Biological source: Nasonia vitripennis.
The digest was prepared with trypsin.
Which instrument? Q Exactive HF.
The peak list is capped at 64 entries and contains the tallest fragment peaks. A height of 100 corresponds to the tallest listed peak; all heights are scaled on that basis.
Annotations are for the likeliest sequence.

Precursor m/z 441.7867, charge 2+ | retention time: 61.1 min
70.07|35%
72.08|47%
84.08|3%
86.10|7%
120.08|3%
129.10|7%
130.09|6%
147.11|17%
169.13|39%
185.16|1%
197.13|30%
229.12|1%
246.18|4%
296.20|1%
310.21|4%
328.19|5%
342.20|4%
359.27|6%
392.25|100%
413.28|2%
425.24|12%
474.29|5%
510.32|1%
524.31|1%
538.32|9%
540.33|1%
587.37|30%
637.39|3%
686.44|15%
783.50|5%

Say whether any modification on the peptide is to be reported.
No, there is none to report.

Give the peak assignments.
- 70.07: Imm-P
- 72.08: Imm-V
- 84.08: Imm-K-NH3
- 86.10: Imm-L/I
- 129.10: y(1)-H2O
- 130.09: y(1)-NH3
- 147.11: y(1)
- 169.13: a(2)
- 197.13: b(2)
- 229.12: internal ID
- 246.18: y(2)
- 296.20: b(3)
- 310.21: internal PVI
- 328.19: internal VID
- 342.20: internal IDL
- 359.27: y(3)
- 392.25: y(7)^2+
- 425.24: internal PVID
- 474.29: y(4)
- 524.31: b(5)
- 538.32: internal PVIDL
- 587.37: y(5)
- 637.39: b(6)
- 686.44: y(6)
- 783.50: y(7)

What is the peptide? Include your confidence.
VPVIDLVK [firm]

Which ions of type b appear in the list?
b2, b3, b5 and b6.

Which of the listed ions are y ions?
y1, y2, y3, y4, y5, y6 and y7.

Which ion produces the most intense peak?
The peak at m/z 392.25 belongs to y(7)^2+, i.e. the last 7 residues (PVIDLVK), charge 2+.